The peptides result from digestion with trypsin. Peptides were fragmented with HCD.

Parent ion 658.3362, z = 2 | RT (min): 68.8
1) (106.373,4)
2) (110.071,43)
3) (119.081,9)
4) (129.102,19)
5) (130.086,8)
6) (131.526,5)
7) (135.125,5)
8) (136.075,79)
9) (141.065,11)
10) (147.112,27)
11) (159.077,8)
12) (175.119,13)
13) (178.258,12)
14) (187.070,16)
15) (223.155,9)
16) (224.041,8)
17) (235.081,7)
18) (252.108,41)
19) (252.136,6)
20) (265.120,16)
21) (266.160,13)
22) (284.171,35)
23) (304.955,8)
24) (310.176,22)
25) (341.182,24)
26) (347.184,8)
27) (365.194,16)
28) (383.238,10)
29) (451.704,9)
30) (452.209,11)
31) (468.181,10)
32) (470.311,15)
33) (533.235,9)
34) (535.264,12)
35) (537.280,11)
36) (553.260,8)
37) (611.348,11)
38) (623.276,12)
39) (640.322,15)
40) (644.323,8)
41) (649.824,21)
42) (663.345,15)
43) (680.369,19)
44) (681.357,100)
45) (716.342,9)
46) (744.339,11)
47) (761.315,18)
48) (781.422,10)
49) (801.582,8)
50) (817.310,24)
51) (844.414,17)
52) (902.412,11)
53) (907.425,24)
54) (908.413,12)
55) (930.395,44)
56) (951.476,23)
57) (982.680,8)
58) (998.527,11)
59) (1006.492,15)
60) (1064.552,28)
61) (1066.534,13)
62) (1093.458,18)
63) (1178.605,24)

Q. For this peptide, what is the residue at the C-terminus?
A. K (lysine).

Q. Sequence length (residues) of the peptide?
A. 11 amino acid residues.

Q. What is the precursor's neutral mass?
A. Subtract 1.00728 from the m/z and multiply the result by 2: 1314.658 Da.

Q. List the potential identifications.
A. HNIEELGNVYK
Match confidence: 0.99
Could also be: none

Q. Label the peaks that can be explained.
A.
136.075  Y immonium
110.071  H immonium
252.108  b2+
1064.552  y9+
147.112  y1+
907.425  b8+
1178.605  y10+
951.476  y8+
310.176  y2+
649.824  precursor-NH3++
129.102  y1-H2O+
365.194  b3+
1006.492  b9+
623.276  b5+
347.184  b3-H2O+
130.086  y1-NH3+
235.081  b2-NH3+

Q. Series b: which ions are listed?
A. b2, b3, b5, b8 and b9.

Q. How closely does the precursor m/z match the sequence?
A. +0.8 ppm, based on a calculated m/z of 658.3357.